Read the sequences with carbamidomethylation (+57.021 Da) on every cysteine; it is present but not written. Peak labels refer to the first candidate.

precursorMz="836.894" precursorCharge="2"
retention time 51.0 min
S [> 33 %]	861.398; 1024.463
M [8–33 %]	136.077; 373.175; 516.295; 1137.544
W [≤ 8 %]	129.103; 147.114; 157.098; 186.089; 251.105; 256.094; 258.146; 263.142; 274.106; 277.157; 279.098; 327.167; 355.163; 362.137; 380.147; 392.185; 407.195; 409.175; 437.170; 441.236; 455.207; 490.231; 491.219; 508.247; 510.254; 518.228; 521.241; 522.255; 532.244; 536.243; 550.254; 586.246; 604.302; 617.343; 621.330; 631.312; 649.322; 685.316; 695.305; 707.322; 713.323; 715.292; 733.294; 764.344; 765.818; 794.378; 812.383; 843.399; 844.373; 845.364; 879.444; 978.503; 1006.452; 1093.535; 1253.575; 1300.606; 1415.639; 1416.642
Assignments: 861.40 -> y7; 1024.46 -> y8; 136.08 -> immonium Y; 1137.54 -> y9; 373.18 -> b4; 844.37 -> y7-NH3; 521.24 -> y4; 649.32 -> b6; 392.19 -> int. DYL; 631.31 -> b6-H2O; 715.29 -> int. PGWNME; 277.16 -> int. YL; 536.24 -> b5; 1300.61 -> y10; 279.10 -> int. DY; 380.15 -> int. TDY; 437.17 -> int. GTDY; 258.15 -> b3; 764.34 -> y6; 355.16 -> b4-H2O; 157.10 -> b2; 518.23 -> b5-H2O; 707.32 -> y5; 508.25 -> a5; 1006.45 -> y8-H2O; 455.21 -> int. PGWN; 251.11 -> int. DY-CO; 586.25 -> int. PGWNM; 794.38 -> b7-H2O; 129.10 -> a2; 1416.64 -> y11+i; 256.09 -> int. GTD-H2O; 274.11 -> int. GTD; 812.38 -> b7; 362.14 -> int. TDY-H2O; 407.20 -> y3; 1415.64 -> y11; 147.11 -> y1; 621.33 -> a6
Candidate peptides:
1) VGTDYLYPGWNMEK [99%]
Explained intensity: 79%
Bond coverage: 11 of 13
Source protein: Thyrotropin-releasing hormone-degrading ectoenzyme (TRHDE, Q9UKU6)
Position in protein: 517-530
Precursor neutral mass: 1671.773 Da
Order not shown by the fragments: V1-G2, M12-E13

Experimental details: Sample: Homo sapiens. For these spectra the fragmentation method was HCD.